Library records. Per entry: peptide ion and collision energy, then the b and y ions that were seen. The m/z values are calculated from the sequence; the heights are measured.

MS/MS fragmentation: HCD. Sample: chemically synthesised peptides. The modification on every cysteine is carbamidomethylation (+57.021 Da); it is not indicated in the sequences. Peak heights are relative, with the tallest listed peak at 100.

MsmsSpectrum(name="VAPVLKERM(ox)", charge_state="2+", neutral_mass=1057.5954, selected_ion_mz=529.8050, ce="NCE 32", m_z=[166.0532, 171.1128, 268.1656, 322.1544, 346.6916, 367.2340, 396.2258, 444.7522, 451.1969, 480.2708, 579.2919, 692.3760, 791.4444, 888.4971], relInt=[18, 8, 4, 2, 4, 2, 5, 100, 5, 18, 16, 33, 9, 20], ion=["y1", "b2", "b3", "y2", "y5²⁺", "b4", "y6²⁺", "y7²⁺", "y3", "y8²⁺", "y4", "y5", "y6", "y7"])

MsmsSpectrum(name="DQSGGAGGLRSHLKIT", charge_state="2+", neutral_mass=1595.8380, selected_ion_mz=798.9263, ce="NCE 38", m_z=[120.0655, 233.1496, 244.0928, 331.1248, 361.2445, 388.1463, 445.1678, 474.3286, 516.2049, 562.2656, 611.3875, 618.8076, 677.3835, 682.8551, 698.4196, 739.3972, 899.4330, 967.6047, 986.4650, 1024.6262, 1081.6477, 1123.5239, 1152.6848, 1236.6080, 1266.7277, 1353.7598, 1364.7029], relInt=[2, 8, 100, 15, 29, 3, 5, 6, 3, 36, 1, 15, 3, 29, 1, 21, 10, 2, 14, 5, 19, 32, 9, 13, 19, 19, 3], ion=["y1", "y2", "b2", "b3", "y3", "b4", "b5", "y4", "b6", "b12²⁺", "y5", "b13²⁺", "y14²⁺", "b14²⁺", "y6", "b15²⁺", "b10", "y8", "b11", "y9", "y10", "b12", "y11", "b13", "y13", "y14", "b14"])

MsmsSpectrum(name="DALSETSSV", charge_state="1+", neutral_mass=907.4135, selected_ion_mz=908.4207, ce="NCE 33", m_z=[118.0863, 187.0713, 205.1183, 292.1503, 300.1554, 387.1874, 393.1980, 516.2300, 522.2406, 609.2726, 617.2777], relInt=[3, 90, 39, 14, 100, 45, 12, 14, 3, 3, 14], ion=["y1", "b2", "y2", "y3", "b3", "b4", "y4", "b5", "y5", "y6", "b6"])

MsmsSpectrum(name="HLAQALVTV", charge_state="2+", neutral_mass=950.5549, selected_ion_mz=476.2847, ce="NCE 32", m_z=[110.0706, 118.0863, 219.1339, 225.6266, 251.1503, 261.1452, 317.6872, 318.2024, 322.1874, 417.7452, 450.2459, 521.2831, 634.3671, 733.4355, 834.4832], relInt=[17, 19, 99, 4, 31, 7, 5, 2, 11, 9, 21, 100, 92, 31, 3], ion=["imm H", "y1", "y2", "b4²⁺", "b2", "b5²⁺", "b6²⁺", "y3", "b3", "b8²⁺", "b4", "b5", "b6", "b7", "b8"])

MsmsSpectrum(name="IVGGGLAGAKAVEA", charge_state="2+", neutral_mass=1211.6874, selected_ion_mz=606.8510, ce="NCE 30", m_z=[213.1598, 219.0975, 270.1812, 318.1660, 327.2027, 384.2242, 448.2716, 497.3082, 497.8058, 517.2980, 550.3090, 562.3271, 568.3453, 588.3351, 625.3668, 645.3566, 696.4039, 716.3937, 824.4988, 829.4778, 886.4993, 895.5359, 943.5208, 994.6044, 1000.5422, 1099.6106, 1123.6470], relInt=[68, 10, 9, 3, 4, 15, 4, 7, 2, 12, 6, 1, 5, 5, 1, 32, 3, 37, 2, 5, 7, 12, 9, 18, 100, 10, 2], ion=["b2", "y2", "b3", "y3", "b4", "b5", "b11²⁺", "b6", "b12²⁺", "y5", "y13²⁺", "b13²⁺", "b7", "y6", "b8", "y7", "b9", "y8", "b10", "y9", "y10", "b11", "y11", "b12", "y12", "y13", "b13"])

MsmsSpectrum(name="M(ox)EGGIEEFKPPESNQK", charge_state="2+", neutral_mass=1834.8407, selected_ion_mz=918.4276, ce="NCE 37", m_z=[147.1128, 275.1714, 277.0853, 334.1067, 389.2143, 391.1282, 504.2122, 605.2889, 702.3417, 780.3887, 799.3945, 927.4894, 1074.5579, 1203.6005, 1332.6431], relInt=[2, 2, 17, 7, 3, 17, 3, 4, 17, 1, 100, 10, 5, 5, 5], ion=["y1", "y2", "b2", "b3", "y3", "b4", "b5", "y5", "y6", "y14²⁺", "y7", "y8", "y9", "y10", "y11"])

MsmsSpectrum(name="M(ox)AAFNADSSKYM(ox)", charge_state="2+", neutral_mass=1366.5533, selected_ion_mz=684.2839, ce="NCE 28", m_z=[166.0532, 219.0798, 290.1169, 329.1166, 437.1853, 457.2115, 539.7291, 544.2436, 551.2283, 601.7610, 622.2654, 631.2756, 737.2923, 746.3026, 817.3397, 824.3243, 931.3826, 1039.4513, 1078.4509, 1149.4882, 1202.5146, 1220.5253], relInt=[22, 100, 74, 18, 13, 12, 4, 13, 6, 1, 9, 26, 3, 38, 35, 2, 53, 2, 54, 30, 5, 4], ion=["y1", "b2", "b3", "y2", "b4", "y3", "y9²⁺", "y4", "b5", "b11²⁺", "b6", "y5", "b7", "y6", "y7", "b8", "y8", "b10", "y9", "y10", "b11", "y11"])

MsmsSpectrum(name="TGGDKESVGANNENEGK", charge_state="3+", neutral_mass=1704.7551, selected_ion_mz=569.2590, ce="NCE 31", m_z=[147.1128, 159.0764, 204.1343, 216.0979, 331.1248, 333.1768, 338.1508, 345.6563, 387.6851, 402.6778, 416.1958, 447.2198, 451.7143, 459.2198, 466.7070, 508.7358, 516.2413, 565.7573, 576.2624, 588.2624, 630.2786, 675.2944, 688.3260, 690.3053, 751.8214, 774.3629, 802.8610, 804.3483, 831.3843, 875.3854, 902.4214, 932.4068, 1016.4644, 1031.4752, 1118.5072, 1247.5498], relInt=[8, 37, 46, 7, 13, 19, 12, 4, 2, 13, 10, 51, 6, 9, 4, 7, 5, 5, 54, 23, 5, 92, 5, 77, 1, 69, 31, 100, 66, 29, 35, 93, 8, 6, 8, 4], ion=["y1", "b2", "y2", "b3", "b4", "y3", "b7²⁺", "y6²⁺", "b8²⁺", "y7²⁺", "b9²⁺", "y4", "b10²⁺", "b5", "y9²⁺", "b11²⁺", "y10²⁺", "b12²⁺", "y5", "b6", "b13²⁺", "b7", "y13²⁺", "y6", "b15²⁺", "b8", "y16²⁺", "y7", "b9", "y8", "b10", "y9", "b11", "y10", "y11", "y12"])

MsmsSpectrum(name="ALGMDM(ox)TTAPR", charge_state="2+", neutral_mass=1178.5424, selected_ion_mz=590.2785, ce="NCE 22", m_z=[175.1190, 185.1284, 242.1499, 272.1717, 343.2088, 373.1904, 404.1869, 444.2565, 469.7072, 488.2173, 498.2179, 545.3042, 554.7599, 635.2527, 692.3396, 736.3004, 807.3665, 837.3481, 908.3852, 938.4070, 995.4285], relInt=[3, 47, 25, 47, 25, 8, 9, 16, 13, 9, 86, 17, 32, 5, 17, 3, 57, 6, 12, 11, 100], ion=["y1", "b2", "b3", "y2", "y3", "b4", "y7²⁺", "y4", "y8²⁺", "b5", "y9²⁺", "y5", "y10²⁺", "b6", "y6", "b7", "y7", "b8", "b9", "y8", "y9"])

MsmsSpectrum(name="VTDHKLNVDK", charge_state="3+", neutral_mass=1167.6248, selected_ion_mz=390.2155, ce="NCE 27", m_z=[147.1128, 201.1234, 262.1397, 361.2082, 427.2481, 475.2511, 484.7616, 535.2855, 588.3351, 716.4301, 808.4312], relInt=[27, 13, 16, 6, 56, 12, 33, 100, 20, 16, 6], ion=["y1", "b2", "y2", "y3", "y7²⁺", "y4", "y8²⁺", "y9²⁺", "y5", "y6", "b7"])

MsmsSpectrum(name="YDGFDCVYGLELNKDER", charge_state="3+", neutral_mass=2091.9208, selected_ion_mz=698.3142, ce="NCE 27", m_z=[175.1190, 279.0975, 304.1616, 336.1190, 387.7089, 419.1885, 452.2302, 483.1874, 508.7722, 537.2829, 547.2834, 598.2144, 618.8146, 661.3264, 668.3488, 748.3641, 774.4105, 805.8776, 857.3134, 879.4118, 895.3905, 903.4531, 907.9225, 965.4360, 1016.5371, 1073.5586, 1236.6219, 1335.6903], relInt=[5, 54, 51, 24, 2, 6, 3, 3, 1, 11, 3, 5, 31, 8, 16, 36, 8, 67, 2, 16, 2, 11, 100, 50, 3, 13, 12, 2], ion=["y1", "b2", "y2", "b3", "y6²⁺", "y3", "y7²⁺", "b4", "y8²⁺", "y9²⁺", "y4", "b5", "y10²⁺", "y5", "y11²⁺", "y12²⁺", "y6", "y13²⁺", "b7", "y14²⁺", "b15²⁺", "y7", "y15²⁺", "y16²⁺", "y8", "y9", "y10", "y11"])